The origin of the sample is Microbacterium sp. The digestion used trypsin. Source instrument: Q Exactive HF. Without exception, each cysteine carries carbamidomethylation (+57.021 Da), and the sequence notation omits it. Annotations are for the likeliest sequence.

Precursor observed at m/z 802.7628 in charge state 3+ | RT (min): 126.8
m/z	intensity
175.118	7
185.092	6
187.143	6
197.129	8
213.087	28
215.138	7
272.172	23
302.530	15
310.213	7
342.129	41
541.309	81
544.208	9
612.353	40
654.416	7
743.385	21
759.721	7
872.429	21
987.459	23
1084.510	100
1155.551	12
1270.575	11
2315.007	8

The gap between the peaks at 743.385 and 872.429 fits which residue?
The gap comes to 129.044. The residue that fits is glutamate (E), residue mass 129.043.

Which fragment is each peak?
175.118 y1 +R | 272.172 y2 +P | 541.309 y5 +PTA | 612.353 y6 +A | 743.385 y7 +M | 872.429 y8 +E | 987.459 y9 +D | 1084.510 y10 +P | 1155.551 y11 +A | 1270.575 y12 +D | 215.138 b2 +LT | 654.416 b6 | 197.129 b2-H2O | 310.213 b3-H2O | 187.143 a2 | 185.092 PD-CO internal | 213.087 PD internal | 342.129 PDE internal | 544.208 PDEMA internal

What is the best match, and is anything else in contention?
LTILNVLNAAIDAPDEMAPTAPR (0.99)

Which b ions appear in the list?
b2 and b6.